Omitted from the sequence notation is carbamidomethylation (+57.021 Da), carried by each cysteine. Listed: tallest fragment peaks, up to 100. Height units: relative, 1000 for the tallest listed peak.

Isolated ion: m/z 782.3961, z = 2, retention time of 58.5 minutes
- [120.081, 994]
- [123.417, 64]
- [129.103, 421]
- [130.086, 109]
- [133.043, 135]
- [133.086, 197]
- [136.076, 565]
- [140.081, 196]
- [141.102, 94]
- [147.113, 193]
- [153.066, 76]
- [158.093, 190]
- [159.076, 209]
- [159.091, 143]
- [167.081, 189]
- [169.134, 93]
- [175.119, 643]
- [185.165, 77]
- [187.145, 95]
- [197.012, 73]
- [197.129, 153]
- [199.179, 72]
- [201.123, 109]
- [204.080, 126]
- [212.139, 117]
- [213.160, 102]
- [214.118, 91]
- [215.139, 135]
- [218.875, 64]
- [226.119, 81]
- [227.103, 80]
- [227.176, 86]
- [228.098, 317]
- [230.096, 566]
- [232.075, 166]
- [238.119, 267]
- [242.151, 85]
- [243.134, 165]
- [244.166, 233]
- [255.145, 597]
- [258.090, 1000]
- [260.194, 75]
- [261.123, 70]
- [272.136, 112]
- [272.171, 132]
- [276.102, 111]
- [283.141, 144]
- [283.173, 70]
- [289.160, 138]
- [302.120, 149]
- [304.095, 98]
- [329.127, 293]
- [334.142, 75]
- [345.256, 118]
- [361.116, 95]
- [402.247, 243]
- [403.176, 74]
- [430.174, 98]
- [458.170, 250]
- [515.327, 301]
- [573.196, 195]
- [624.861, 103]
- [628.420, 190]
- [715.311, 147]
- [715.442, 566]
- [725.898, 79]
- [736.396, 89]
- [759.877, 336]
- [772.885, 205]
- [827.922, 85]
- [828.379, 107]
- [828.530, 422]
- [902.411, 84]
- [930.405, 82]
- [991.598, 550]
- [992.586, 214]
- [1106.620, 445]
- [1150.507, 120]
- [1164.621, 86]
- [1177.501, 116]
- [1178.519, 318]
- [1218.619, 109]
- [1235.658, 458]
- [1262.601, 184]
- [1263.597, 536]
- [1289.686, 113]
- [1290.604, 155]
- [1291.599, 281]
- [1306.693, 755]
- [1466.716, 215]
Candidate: PCAEDYLSLILNR
Estimated probability: 0.99
Competing matches: none
Modifications: only the fixed ones
Elemental formula: C68H110N18O22S
Intensity explained: 48%
Bonds covered: 12 of 12
Measured neutral mass: 1562.778 Da
Termini: one end was not made by the enzyme
Labelled peaks: 175.119: y1+ +R | 289.160: y2+ +N | 402.247: y3+ +L | 515.327: y4+ +I | 628.420: y5+ +L | 715.442: y6+ +S | 828.530: y7+ +L | 991.598: y8+ +Y | 1106.620: y9+ +D | 1235.658: y10+ +E | 1306.693: y11+ +A | 1466.716: y12+ +C | 258.090: b2+ +PC | 329.127: b3+ +A | 458.170: b4+ +E | 573.196: b5+ +D | 158.093: y1-NH3+ | 272.136: y2-NH3+ | 1218.619: y10-NH3+ | 1289.686: y11-NH3+ | 230.096: a2+ | 430.174: a4+ | 199.179: internal-LI-CO | 201.123: internal-LS | 204.080: internal-CA-CO | 227.176: internal-LI | 232.075: internal-CA | 361.116: internal-CAE | 133.043: immonium C(cam) | 136.076: immonium Y

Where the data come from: The digestion used trypsin. Setup: Q Exactive HF, HCD.